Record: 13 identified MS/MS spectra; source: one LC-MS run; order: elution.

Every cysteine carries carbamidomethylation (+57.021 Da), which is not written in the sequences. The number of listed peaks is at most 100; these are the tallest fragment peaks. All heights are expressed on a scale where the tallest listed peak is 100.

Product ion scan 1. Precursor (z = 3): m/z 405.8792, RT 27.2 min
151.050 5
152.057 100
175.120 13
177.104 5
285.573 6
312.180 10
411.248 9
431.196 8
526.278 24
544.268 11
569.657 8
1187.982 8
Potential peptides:
1. KGFDNKDVHR (99%)
Bond coverage: 5 of 9; Order taken from the database: G2-K6
Marked peaks: 175.120 -> y1; 312.180 -> y2; 411.248 -> y3; 431.196 -> b4-NH3; 526.278 -> y4; 544.268 -> y9++

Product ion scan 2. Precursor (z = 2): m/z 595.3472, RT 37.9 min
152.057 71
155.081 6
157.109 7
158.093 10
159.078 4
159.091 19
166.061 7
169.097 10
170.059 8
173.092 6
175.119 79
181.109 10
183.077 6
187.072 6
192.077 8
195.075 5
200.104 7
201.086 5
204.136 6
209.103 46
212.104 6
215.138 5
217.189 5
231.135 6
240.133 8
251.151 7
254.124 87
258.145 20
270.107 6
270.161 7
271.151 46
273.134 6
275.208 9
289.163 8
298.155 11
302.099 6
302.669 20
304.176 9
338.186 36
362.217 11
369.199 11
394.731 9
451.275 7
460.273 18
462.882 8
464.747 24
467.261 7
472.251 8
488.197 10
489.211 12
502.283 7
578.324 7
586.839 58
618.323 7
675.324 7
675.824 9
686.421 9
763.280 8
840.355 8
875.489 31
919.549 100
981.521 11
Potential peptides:
1. NRPVHALIGGR (98%)
Bond coverage: 7 of 10; Order taken from the database: N1-R2, P3-V4
Marked peaks: 157.109 -> y1-H2O; 158.093 -> y1-NH3; 175.119 -> y1; 181.109 -> int HA-CO; 209.103 -> int HA; 254.124 -> b2-NH3; 271.151 -> b2; 289.163 -> y3; 302.669 -> b5++; 338.186 -> b6++; 362.217 -> y7++; 394.731 -> b7++; 451.275 -> b8++; 460.273 -> y9++; 586.839 -> p-NH3++; 919.549 -> y9

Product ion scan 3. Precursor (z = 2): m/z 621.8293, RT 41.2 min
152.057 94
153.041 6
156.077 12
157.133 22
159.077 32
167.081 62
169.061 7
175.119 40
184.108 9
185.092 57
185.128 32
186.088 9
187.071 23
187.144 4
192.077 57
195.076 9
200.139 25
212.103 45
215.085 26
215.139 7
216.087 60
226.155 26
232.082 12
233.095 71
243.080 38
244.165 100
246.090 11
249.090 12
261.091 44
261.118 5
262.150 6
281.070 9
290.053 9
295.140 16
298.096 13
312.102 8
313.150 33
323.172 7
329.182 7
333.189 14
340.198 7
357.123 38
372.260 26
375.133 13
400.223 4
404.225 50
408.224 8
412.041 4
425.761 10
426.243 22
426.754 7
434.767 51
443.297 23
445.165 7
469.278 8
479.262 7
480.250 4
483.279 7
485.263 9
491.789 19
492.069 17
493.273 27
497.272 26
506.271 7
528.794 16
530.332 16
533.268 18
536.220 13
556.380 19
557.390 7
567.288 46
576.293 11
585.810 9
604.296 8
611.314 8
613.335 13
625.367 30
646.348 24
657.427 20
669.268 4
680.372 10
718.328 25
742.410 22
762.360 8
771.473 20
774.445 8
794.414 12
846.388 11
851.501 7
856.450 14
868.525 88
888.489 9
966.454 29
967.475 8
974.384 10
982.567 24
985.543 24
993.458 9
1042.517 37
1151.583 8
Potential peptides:
1. EMNPNTLAKPK (99%)
Bond coverage: 8 of 10; Order taken from the database: E1-M2, P10-K11
Marked peaks: 226.155 -> y2-H2O; 233.095 -> a2; 243.080 -> b2-H2O; 244.165 -> y2; 261.091 -> b2; 295.140 -> int PNT-H2O; 313.150 -> int PNT; 329.182 -> int NTL; 357.123 -> b3-H2O; 372.260 -> y3; 375.133 -> b3; 425.761 -> y8-H2O++; 434.767 -> y8++; 443.297 -> y4; 483.279 -> y9-NH3++; 491.789 -> y9++; 497.272 -> int PNTLA; 556.380 -> y5; 625.367 -> int PNTLAK; 657.427 -> y6; 669.268 -> b6-H2O; 771.473 -> y7; 851.501 -> y8-NH3; 868.525 -> y8; 982.567 -> y9
Probably mixed in: DAGQNNDGKGDNLYAASR (3+, m/z 622.62): 175.119 -> y1; 187.071 -> b2; 262.150 -> y2; 333.189 -> y3; 404.225 -> y4; 567.288 -> y5; 680.372 -> y6; 794.414 -> y7; 1151.583 -> y11

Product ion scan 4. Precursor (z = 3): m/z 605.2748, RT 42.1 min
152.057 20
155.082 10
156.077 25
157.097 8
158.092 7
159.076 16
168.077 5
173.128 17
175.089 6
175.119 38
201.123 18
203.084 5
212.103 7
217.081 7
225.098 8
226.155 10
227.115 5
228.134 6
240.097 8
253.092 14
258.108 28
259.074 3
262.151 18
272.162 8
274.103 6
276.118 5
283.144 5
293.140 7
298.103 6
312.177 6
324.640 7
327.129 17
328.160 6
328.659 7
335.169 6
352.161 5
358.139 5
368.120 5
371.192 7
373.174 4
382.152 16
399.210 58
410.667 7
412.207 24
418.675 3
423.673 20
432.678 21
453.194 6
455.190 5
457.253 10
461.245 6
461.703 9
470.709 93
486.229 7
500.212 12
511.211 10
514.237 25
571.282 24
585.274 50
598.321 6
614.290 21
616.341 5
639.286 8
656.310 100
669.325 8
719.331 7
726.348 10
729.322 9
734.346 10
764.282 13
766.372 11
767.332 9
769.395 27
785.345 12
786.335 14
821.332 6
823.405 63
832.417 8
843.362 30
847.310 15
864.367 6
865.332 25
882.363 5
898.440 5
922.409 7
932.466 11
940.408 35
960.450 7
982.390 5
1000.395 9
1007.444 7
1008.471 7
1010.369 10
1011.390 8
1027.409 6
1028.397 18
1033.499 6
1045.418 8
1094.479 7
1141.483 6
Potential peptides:
1. QGEVDHDTYIAADSHR (99%)
Bond coverage: 9 of 15; Order taken from the database: Q1-D7
Marked peaks: 158.092 -> a2; 168.077 -> b2-H2O; 175.119 -> y1; 258.108 -> int AAD; 274.103 -> int ADS; 293.140 -> y5++; 298.103 -> b3-NH3; 312.177 -> y2; 324.640 -> b6-H2O++; 328.659 -> y6++; 352.161 -> int VDH; 368.120 -> int DHD; 371.192 -> int IAAD; 382.152 -> b7-H2O++; 399.210 -> y3; 432.678 -> b8-H2O++; 511.211 -> b5-H2O; 514.237 -> y4; 585.274 -> y5; 639.286 -> y6-NH3; 656.310 -> y6; 764.282 -> b7-NH3; 769.395 -> y7; 865.332 -> b8-NH3; 882.363 -> b8; 932.466 -> y8; 1027.409 -> b9-H2O; 1028.397 -> b9-NH3; 1033.499 -> y9; 1045.418 -> b9; 1141.483 -> b10-NH3

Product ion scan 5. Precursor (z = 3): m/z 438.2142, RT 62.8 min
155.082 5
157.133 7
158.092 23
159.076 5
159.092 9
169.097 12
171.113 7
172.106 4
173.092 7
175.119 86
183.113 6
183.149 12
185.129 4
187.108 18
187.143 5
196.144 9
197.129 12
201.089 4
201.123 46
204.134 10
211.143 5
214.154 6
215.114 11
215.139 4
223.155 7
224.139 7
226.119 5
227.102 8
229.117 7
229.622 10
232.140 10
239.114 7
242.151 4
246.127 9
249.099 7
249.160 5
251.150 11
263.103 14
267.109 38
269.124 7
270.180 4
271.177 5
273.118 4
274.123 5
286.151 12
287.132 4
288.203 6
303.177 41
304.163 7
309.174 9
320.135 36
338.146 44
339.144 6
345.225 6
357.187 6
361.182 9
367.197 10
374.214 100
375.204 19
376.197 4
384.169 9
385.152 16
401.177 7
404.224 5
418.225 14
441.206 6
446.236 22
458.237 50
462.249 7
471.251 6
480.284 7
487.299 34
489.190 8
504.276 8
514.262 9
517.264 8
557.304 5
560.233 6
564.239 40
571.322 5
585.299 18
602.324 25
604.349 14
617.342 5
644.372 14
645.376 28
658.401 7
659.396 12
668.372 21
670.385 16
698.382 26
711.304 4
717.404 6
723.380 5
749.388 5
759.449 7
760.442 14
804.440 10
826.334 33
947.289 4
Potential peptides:
1. HEAPEFDIAAGR (99%)
Bond coverage: 9 of 11; Order taken from the database: H1-E2, P4-E5
Marked peaks: 157.133 -> int IA-CO; 158.092 -> y1-NH3; 169.097 -> int AP; 173.092 -> int EA-CO; 175.119 -> y1; 185.129 -> int IA; 201.089 -> int EA; 201.123 -> int DI-CO; 215.114 -> y2-NH3; 227.102 -> int PE; 229.117 -> int DI; 232.140 -> y2; 239.114 -> a2; 249.099 -> b2-H2O; 263.103 -> int FD; 267.109 -> b2; 286.151 -> y3-NH3; 303.177 -> y3; 320.135 -> b3-H2O; 338.146 -> b3; 357.187 -> y4-NH3; 374.214 -> y4; 375.204 -> y7++; 487.299 -> y5; 564.239 -> b5; 585.299 -> y6-NH3; 602.324 -> y6; 711.304 -> b6; 749.388 -> y7; 826.334 -> b7
Probably mixed in: QLCLKPLPADR (3+, m/z 437.58): 242.151 -> b2; 361.182 -> y3; 458.237 -> y4; 571.322 -> y5; 668.372 -> y6

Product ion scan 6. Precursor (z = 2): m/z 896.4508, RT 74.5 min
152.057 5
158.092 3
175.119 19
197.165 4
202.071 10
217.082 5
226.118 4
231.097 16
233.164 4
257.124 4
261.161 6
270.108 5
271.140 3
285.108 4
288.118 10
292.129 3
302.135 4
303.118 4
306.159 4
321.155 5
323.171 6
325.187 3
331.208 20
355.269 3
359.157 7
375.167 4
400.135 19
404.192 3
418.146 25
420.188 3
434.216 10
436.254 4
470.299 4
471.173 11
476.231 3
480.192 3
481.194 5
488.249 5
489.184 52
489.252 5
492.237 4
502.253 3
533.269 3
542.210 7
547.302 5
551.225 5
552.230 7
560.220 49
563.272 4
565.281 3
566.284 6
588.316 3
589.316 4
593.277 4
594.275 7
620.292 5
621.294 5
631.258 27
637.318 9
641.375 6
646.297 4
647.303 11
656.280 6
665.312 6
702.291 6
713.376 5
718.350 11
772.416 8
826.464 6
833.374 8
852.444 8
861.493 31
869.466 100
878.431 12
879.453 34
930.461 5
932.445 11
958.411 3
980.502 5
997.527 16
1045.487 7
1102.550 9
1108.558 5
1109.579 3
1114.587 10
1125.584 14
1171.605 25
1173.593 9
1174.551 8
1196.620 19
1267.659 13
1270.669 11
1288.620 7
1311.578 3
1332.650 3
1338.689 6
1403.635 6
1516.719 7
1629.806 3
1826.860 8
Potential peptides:
1. ASEAYVGPSQNLTLADR (90%)
Bond coverage: 6 of 16; Order taken from the database: A1-E3, P8-D16
Marked peaks: 158.092 -> y1-NH3; 175.119 -> y1; 270.108 -> b3-H2O; 288.118 -> b3; 359.157 -> b4; 621.294 -> b6; 1114.587 -> y10; 1171.605 -> y11; 1270.669 -> y12

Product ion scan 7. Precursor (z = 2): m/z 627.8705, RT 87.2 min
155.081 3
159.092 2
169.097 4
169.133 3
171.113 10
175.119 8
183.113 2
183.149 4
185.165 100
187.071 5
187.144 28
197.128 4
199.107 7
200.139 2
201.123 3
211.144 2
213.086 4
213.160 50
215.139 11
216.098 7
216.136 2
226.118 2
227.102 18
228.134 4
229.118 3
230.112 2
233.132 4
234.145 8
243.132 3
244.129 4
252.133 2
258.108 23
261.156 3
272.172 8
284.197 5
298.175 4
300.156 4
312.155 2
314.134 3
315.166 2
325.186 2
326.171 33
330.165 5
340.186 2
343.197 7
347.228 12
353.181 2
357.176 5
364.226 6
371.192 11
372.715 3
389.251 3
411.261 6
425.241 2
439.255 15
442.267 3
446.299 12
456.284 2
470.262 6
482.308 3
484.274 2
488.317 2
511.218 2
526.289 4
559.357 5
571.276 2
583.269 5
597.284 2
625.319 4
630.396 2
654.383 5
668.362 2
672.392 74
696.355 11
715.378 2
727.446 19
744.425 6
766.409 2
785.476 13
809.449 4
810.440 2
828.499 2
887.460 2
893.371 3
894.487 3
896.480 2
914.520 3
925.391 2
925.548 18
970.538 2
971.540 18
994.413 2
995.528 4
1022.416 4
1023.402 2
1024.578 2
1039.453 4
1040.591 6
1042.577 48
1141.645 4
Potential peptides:
1. IVAGEIPEVLSK (99%)
Bond coverage: 9 of 11; Order taken from the database: P7-E8, S11-K12
Marked peaks: 171.113 -> int VA; 183.113 -> int LS-H2O; 183.149 -> int IP-CO; 185.165 -> a2; 187.071 -> int GE; 199.107 -> int PE-CO; 201.123 -> int LS; 211.144 -> int IP; 213.160 -> b2; 215.139 -> int EI-CO; 216.136 -> y2-H2O; 227.102 -> int PE; 228.134 -> int VAG; 229.118 -> int EV; 234.145 -> y2; 243.132 -> int EI; 258.108 -> int AGE; 284.197 -> b3; 300.156 -> int GEI; 326.171 -> int PEV; 340.186 -> int EIP; 347.228 -> y3; 357.176 -> int VAGE; 371.192 -> int AGEI; 439.255 -> int IPEV; 442.267 -> a5; 446.299 -> y4; 470.262 -> b5; 526.289 -> int PEVLS; 654.383 -> y6-H2O; 672.392 -> y6; 785.476 -> y7; 914.520 -> y8; 971.540 -> y9; 1042.577 -> y10; 1141.645 -> y11

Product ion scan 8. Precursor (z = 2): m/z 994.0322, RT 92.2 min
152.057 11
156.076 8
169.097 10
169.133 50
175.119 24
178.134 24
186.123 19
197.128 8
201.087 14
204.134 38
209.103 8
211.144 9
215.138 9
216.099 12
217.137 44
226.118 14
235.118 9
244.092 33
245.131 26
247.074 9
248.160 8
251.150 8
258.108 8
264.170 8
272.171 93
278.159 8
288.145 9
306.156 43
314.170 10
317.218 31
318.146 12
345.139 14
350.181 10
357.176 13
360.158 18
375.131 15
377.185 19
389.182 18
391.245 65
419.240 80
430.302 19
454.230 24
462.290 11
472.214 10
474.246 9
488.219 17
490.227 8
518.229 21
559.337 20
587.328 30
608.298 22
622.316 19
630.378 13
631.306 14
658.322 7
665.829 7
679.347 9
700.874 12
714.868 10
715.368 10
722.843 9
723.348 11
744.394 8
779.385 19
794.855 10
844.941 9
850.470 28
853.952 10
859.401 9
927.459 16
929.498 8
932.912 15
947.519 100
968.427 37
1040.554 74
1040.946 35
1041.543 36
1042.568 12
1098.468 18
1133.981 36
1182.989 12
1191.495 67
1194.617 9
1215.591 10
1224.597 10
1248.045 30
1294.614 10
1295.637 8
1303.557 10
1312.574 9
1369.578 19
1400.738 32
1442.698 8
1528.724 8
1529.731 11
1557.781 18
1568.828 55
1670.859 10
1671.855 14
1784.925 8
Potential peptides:
1. IPAHPAPQLDPGYAELLGK (99%)
Bond coverage: 11 of 18; Order taken from the database: I1-P2, A3-H4, P5-A6, P7-D10, G18-K19
Marked peaks: 186.123 -> y2-H2O; 204.134 -> y2; 211.144 -> b2; 264.170 -> b3-H2O; 306.156 -> int PAH; 314.170 -> int AEL; 317.218 -> y3; 318.146 -> int PGY; 357.176 -> int QLD; 389.182 -> int PGYA; 391.245 -> a4; 419.240 -> b4; 430.302 -> y4; 454.230 -> int PQLD; 474.246 -> int PAHPA; 559.337 -> a6; 587.328 -> b6; 622.316 -> int PAPQLD; 630.378 -> y6; 631.306 -> int PGYAEL; 679.347 -> b13++; 700.874 -> y13++; 714.868 -> b14++; 715.368 -> b14++ isotope; 779.385 -> b15++; 844.941 -> y16-NH3++; 850.470 -> y8; 929.498 -> y9-H2O; 947.519 -> y9; 1040.554 -> b10; 1194.617 -> b12; 1400.738 -> y13; 1557.781 -> b15; 1568.828 -> y15; 1670.859 -> b16; 1671.855 -> b16 isotope
Probably mixed in: SGAELSFANGSDPYQTLTK (2+, m/z 993.47): 216.099 -> b3; 248.160 -> y2; 345.139 -> b4; 462.290 -> y4; 1528.724 -> y14

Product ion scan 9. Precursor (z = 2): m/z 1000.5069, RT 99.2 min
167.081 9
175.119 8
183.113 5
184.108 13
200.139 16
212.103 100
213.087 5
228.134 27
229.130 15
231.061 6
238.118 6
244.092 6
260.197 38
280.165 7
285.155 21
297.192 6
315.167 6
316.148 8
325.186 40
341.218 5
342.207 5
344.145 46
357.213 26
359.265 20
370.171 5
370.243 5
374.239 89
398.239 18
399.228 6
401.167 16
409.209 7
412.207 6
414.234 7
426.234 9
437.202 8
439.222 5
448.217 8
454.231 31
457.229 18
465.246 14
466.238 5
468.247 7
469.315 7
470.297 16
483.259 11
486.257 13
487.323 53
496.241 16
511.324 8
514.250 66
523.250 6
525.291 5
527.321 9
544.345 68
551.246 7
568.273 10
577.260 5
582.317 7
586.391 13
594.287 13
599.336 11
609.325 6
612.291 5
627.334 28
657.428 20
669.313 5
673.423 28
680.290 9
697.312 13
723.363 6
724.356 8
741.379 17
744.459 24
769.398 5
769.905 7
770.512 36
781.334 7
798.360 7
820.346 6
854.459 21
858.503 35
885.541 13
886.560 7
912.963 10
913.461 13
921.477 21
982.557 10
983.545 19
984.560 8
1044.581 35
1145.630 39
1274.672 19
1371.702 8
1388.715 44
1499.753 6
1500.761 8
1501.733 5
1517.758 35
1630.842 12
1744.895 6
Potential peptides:
1. GTPNLENETWNASVQVIK (99%)
Bond coverage: 15 of 17; Order taken from the database: G1-T2, I17-K18
Marked peaks: 228.134 -> a3; 238.118 -> b3-H2O; 260.197 -> y2; 315.167 -> int SVQ; 325.186 -> int PNL; 341.218 -> int QVI; 359.265 -> y3; 370.171 -> b4; 414.234 -> int SVQV; 426.234 -> int TPNL; 454.231 -> int PNLE; 465.246 -> b5-H2O; 469.315 -> y4-H2O; 470.297 -> y4-NH3; 483.259 -> b5; 487.323 -> y4; 568.273 -> int PNLEN; 586.391 -> y5; 594.287 -> b6-H2O; 673.423 -> y6; 697.312 -> int PNLENE; 744.459 -> y7; 858.503 -> y8; 912.963 -> y16-NH3++; 913.461 -> y16-NH3++ isotope; 921.477 -> y16++; 1044.581 -> y9; 1145.630 -> y10; 1274.672 -> y11; 1388.715 -> y12; 1499.753 -> y13-H2O; 1500.761 -> y13-H2O isotope; 1517.758 -> y13; 1630.842 -> y14; 1744.895 -> y15

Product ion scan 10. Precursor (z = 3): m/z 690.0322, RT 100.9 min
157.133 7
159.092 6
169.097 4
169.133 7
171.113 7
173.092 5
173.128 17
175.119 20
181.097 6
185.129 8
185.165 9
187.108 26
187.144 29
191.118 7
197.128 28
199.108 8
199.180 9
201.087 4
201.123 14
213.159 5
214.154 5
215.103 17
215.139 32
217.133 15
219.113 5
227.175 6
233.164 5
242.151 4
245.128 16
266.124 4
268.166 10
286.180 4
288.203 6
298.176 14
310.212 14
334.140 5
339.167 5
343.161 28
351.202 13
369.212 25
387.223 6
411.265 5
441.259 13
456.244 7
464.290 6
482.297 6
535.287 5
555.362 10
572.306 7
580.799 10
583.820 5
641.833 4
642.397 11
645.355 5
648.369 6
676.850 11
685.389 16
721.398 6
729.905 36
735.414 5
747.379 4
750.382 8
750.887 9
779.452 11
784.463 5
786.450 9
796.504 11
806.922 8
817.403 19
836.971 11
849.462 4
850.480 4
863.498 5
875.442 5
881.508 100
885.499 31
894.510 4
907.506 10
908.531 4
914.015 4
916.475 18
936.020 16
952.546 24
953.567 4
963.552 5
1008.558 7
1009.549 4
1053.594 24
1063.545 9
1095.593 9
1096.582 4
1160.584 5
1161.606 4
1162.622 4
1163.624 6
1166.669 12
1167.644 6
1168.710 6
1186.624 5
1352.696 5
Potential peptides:
1. DVQILFADASTGAHSPALVR (99%)
Bond coverage: 14 of 19; Order taken from the database: D1-V2, A7-D8, P16-V19
Marked peaks: 175.119 -> y1; 187.108 -> a2; 215.103 -> b2; 343.161 -> b3; 456.244 -> b4; 555.362 -> y5; 583.820 -> y12++; 642.397 -> y6; 676.850 -> y14++; 750.382 -> y15++; 750.887 -> y15++ isotope; 779.452 -> y7; 806.922 -> y16++; 850.480 -> y8; 907.506 -> y9; 1008.558 -> y10; 1095.593 -> y11; 1352.696 -> y14

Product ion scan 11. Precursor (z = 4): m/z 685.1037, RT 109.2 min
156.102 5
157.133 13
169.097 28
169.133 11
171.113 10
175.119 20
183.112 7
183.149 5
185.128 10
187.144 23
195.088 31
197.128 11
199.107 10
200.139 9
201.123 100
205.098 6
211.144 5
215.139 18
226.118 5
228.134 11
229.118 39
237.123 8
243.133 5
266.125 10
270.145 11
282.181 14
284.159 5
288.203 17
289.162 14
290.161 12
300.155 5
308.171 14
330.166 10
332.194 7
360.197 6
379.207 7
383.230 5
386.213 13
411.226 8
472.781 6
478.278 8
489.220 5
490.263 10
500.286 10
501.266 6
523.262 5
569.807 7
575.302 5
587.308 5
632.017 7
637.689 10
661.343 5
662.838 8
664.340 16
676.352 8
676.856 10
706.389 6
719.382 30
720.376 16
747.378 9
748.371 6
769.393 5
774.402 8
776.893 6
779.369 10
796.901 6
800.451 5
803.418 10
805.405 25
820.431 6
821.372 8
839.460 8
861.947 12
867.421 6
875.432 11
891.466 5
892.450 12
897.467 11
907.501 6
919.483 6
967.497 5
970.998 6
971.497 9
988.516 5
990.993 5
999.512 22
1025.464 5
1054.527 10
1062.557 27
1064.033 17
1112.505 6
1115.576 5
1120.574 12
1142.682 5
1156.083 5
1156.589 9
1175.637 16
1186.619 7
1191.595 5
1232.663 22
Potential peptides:
1. DITPALEGFALGDLADRHAGNLSAGQK (99%)
Bond coverage: 17 of 26; Order taken from the database: D1-I2, A15-D16, R17-A19, G20-L22, S23-A24, G25-K27
Marked peaks: 201.123 -> a2; 229.118 -> b2; 237.123 -> y5-NH3++; 266.125 -> int HAG; 270.145 -> int TPA; 282.181 -> int PAL; 300.155 -> int LEG; 330.166 -> b3; 332.194 -> y3; 383.230 -> int ITPA; 411.226 -> int PALE; 490.263 -> y5; 569.807 -> y11++; 662.838 -> y13++; 719.382 -> y14++; 747.378 -> y22+++; 774.402 -> y8; 776.893 -> y15++; 803.418 -> y24+++; 805.405 -> y16++; 861.947 -> y17++; 897.467 -> y18++; 970.998 -> y19++; 971.497 -> y19++ isotope; 990.993 -> y20-NH3++; 999.512 -> y20++; 1064.033 -> y21++; 1115.576 -> b22-H2O++; 1120.574 -> y22++; 1156.083 -> y23++; 1156.589 -> y23++ isotope

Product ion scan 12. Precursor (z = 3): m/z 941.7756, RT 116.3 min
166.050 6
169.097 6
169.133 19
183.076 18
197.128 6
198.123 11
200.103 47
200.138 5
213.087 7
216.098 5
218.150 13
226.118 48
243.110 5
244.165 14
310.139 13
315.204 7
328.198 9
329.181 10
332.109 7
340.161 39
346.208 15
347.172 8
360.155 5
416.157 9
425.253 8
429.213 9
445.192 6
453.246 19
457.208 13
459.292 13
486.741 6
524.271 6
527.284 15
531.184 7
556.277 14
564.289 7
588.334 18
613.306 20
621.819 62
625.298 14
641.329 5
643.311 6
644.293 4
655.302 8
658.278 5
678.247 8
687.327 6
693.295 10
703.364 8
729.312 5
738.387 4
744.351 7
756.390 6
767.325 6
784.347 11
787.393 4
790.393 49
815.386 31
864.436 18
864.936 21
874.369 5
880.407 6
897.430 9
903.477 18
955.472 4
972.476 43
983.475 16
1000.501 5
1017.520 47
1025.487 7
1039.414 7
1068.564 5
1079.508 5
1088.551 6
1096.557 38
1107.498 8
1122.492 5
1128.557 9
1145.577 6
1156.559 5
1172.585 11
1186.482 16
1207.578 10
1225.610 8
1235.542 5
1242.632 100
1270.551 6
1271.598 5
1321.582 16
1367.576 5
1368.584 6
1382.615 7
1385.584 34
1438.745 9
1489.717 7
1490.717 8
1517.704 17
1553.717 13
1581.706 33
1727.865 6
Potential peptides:
1. AQFTM[Oxidation]LFDHYDPVPQNISDEIQAK (90%)
Bond coverage: 15 of 23; Order taken from the database: A1-Q2, T4-H9, P12-V13, A23-K24
Marked peaks: 169.133 -> int PV-CO; 183.076 -> b2-NH3; 197.128 -> int PV; 198.123 -> int PQ-CO; 200.103 -> b2; 200.138 -> y2-H2O; 213.087 -> int DP; 218.150 -> y2; 226.118 -> int PQ; 243.110 -> int QN; 328.198 -> y3-H2O; 329.181 -> y3-NH3; 332.109 -> int SDE; 340.161 -> int PQN; 346.208 -> y3; 347.172 -> b3; 416.157 -> int DHY; 445.192 -> int ISDE; 453.246 -> int PQNI; 459.292 -> y4; 531.184 -> int DHYD; 564.289 -> y10-H2O++; 588.334 -> y5; 613.306 -> y11-NH3++; 621.819 -> y11++; 655.302 -> int PQNISD; 693.295 -> b11++; 703.364 -> y6; 790.393 -> y7; 903.477 -> y8; 1000.501 -> y9-NH3; 1017.520 -> y9; 1107.498 -> b9; 1128.557 -> y10-NH3; 1145.577 -> y10; 1225.610 -> y11-NH3; 1242.632 -> y11; 1270.551 -> b10; 1321.582 -> b11-CH4SO; 1367.576 -> b11-H2O; 1368.584 -> b11-H2O isotope; 1385.584 -> b11; 1438.745 -> y13; 1517.704 -> b13-CH4SO; 1553.717 -> a13; 1581.706 -> b13
Probably mixed in: HAIAMYGAPALPPDFVSLPYANPDAPK (3+, m/z 941.81): 244.165 -> y2; 315.204 -> y3; 527.284 -> y5; 641.329 -> y6; 687.327 -> b6; 744.351 -> b7; 815.386 -> b8; 972.476 -> y9; 983.475 -> b10; 1096.557 -> b11; 1727.865 -> y16

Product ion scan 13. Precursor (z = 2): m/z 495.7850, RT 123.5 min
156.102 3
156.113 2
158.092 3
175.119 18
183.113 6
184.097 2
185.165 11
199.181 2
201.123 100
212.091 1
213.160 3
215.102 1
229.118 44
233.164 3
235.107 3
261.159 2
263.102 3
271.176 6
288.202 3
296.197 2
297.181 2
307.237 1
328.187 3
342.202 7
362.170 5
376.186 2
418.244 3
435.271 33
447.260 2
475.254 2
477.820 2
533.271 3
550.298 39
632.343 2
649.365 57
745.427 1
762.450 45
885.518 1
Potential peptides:
1. DLLVDFLR (99%)
Bond coverage: 6 of 7; Order taken from the database: D1-L2
Marked peaks: 158.092 -> y1-NH3; 175.119 -> y1; 185.165 -> int LV-CO; 201.123 -> a2; 213.160 -> int LV; 215.102 -> int VD; 229.118 -> b2; 233.164 -> int FL-CO; 235.107 -> int DF-CO; 261.159 -> int FL; 263.102 -> int DF; 271.176 -> y2-NH3; 288.202 -> y2; 328.187 -> int LVD; 342.202 -> b3; 362.170 -> int VDF; 376.186 -> int DFL; 418.244 -> y3-NH3; 435.271 -> y3; 475.254 -> int LVDF; 533.271 -> y4-NH3; 550.298 -> y4; 632.343 -> y5-NH3; 649.365 -> y5; 745.427 -> y6-NH3; 762.450 -> y6

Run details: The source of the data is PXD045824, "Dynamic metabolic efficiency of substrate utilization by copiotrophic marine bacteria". The study covers Alteromonas macleodii and Ruegeria pomeroyi DSS-3. Sample details: strain: DSS-3; material: cells; medium: glucose + acetate. Digestion enzyme: trypsin. The instrument was Orbitrap Fusion.